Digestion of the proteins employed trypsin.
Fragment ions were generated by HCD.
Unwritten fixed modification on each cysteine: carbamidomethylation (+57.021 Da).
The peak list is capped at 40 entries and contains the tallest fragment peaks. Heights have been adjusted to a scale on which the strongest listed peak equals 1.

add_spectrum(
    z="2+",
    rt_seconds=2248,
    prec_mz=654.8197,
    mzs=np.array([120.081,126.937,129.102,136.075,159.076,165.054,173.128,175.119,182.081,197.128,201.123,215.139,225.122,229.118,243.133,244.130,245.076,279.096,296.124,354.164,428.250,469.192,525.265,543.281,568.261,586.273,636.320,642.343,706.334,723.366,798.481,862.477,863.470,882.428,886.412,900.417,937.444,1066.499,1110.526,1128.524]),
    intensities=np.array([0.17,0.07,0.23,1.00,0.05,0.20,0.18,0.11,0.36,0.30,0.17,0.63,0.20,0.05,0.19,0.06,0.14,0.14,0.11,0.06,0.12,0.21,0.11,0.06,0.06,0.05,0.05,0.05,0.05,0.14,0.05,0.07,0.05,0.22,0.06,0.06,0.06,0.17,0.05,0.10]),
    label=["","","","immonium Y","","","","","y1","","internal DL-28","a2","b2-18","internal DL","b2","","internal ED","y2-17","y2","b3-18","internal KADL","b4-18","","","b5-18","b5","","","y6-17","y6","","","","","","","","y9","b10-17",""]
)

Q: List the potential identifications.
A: ELEDVKADLNY (very strong, 99%)